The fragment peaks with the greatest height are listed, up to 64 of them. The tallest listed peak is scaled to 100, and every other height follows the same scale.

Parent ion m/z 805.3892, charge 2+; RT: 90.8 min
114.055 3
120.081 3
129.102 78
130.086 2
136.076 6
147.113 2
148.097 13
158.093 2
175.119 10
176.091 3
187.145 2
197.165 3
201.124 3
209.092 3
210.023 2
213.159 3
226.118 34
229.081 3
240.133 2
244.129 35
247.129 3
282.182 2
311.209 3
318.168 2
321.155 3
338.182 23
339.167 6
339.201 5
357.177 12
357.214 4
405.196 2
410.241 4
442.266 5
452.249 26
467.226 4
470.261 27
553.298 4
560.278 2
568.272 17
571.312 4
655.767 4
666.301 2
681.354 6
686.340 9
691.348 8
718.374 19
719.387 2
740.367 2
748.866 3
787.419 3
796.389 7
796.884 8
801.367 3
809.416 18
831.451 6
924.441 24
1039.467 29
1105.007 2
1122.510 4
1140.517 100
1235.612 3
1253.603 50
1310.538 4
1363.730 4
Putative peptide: [Acetyl]-ADKLTDDQITEYR (0.99)
Modified residues: acetylation on the N-terminus
Elemental formula: C68H108N18O27
Calculated mass: 1608.7631 Da
Explained intensity: 67%
Cleavages seen: 12 of 12
Neutral mass: 1608.764 Da
Residues the ladder does not order: none
Fragment ions: y1+ +R (175.119); y2+ +Y (338.182); y3+ +E (467.226); y4+ +T (568.272); y5+ +I (681.354); y6+ +Q (809.416); y7+ +D (924.441); y8+ +D (1039.467); y9+ +T (1140.517); y10+ +L (1253.603); y11++ +K (691.348); y12++ +D (748.866); b1+ +[Acetyl]-A (114.055); b2+ +D (229.081); b3+ +K (357.177); b4+ +L (470.261); b5+ +T (571.312); b6+ +D (686.340); b7+ +D (801.367); y1-NH3+ (158.093); y2-NH3+ (321.155); y9-H2O+ (1122.510); b3-H2O+ (339.167); b4-H2O+ (452.249); b5-H2O+ (553.298); a4+ (442.266); parent-H2O++ (796.389); parent-NH3++ (796.884); internal-DK (244.129); internal-DKL (357.214); imm(Y) (136.076)

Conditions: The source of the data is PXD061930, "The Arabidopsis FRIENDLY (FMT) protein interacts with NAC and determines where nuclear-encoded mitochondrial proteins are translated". Sample origin: Arabidopsis thaliana. Conditions of this sample: material: seedlings; time: 8 days growth, 6 h biotin labelling; medium: liquid medium; extract: streptavidin-purified biotinylated proteins, on-bead trypsin digest. Proteolytic enzyme: trypsin. Run on Q Exactive Plus.